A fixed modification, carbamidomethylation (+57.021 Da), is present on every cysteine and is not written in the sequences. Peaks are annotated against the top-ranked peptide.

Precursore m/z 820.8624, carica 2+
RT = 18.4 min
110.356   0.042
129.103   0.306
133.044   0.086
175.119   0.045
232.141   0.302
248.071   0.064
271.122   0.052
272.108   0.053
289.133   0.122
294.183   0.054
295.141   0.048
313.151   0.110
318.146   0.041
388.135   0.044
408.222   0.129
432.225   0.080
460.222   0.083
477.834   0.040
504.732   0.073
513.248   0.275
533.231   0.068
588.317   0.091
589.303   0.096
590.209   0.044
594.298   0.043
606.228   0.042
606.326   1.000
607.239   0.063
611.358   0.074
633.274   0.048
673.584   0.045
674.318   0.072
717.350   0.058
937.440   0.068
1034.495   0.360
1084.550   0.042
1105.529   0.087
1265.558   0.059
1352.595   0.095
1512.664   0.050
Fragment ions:
- y1+ +R, 175.12
- y2+ +G, 232.14
- y5+ +GED, 533.23
- y7+ +AL, 717.35
- y9+ +GY, 937.44
- y10+ +P, 1034.50
- y11+ +A, 1105.53
- y12+ +C, 1265.56
- y13+ +S, 1352.60
- b2+ +KC, 289.13
- b5+ +SCA, 607.24
- y9-H2O++, 460.22
- b2-H2O+, 271.12
- b2-NH3+, 272.11
- b5-NH3+, 590.21
- internal PGY, 318.15
- C(cam) immonium, 133.04
Match: KCSCAPGYALGEDGR (very strong, 99%)
Modifications: only the fixed ones | Theoretical neutral mass: 1639.7083 Da | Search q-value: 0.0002 | Protein's organism: Salmo salar | Precursor neutral mass: 1639.710 Da

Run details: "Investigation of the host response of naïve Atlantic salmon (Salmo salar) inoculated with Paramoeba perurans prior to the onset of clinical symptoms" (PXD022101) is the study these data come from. This sample is of Salmo salar origin. Sample details: material: blood serum. The peptides result from digestion with trypsin. Note that the data were acquired on Q Exactive with HCD fragmentation.